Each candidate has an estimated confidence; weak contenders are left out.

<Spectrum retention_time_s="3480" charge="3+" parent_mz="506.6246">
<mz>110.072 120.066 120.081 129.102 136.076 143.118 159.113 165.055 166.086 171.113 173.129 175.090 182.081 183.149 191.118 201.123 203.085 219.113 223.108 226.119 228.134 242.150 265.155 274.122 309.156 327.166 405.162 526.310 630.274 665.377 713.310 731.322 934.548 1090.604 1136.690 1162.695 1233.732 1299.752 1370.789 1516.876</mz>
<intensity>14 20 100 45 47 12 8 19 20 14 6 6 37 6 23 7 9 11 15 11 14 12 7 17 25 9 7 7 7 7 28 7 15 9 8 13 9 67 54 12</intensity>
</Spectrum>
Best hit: FAYLRDLLIRTH (confidence 55%); else GLGINLASADVVILY (confidence 10%); else something unlisted (confidence 35%)
Measured neutral mass: 1516.852 Da
Fragment annotation for the leading candidate: 526.310 is y4 | 1136.690 is y9 | 1299.752 is y10 | 1370.789 is y11 | 219.113 is b2 | 191.118 is a2 | 110.072 is Imm-H | 120.081 is Imm-F | 136.076 is Imm-Y
Probable co-eluting peptide: MAAMPQTVY (2+, m/z 506.24): 182.081 is y1 | 203.085 is b2 | 274.122 is b3 | 405.162 is b4 | 630.274 is b6 | 731.322 is b7

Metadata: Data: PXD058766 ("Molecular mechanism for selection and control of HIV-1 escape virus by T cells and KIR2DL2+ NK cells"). Organisms in this study: Homo sapiens and Human immunodeficiency virus 1. Digestion: none; peptides measured without protease treatment. The measurements were made on Q Exactive HF.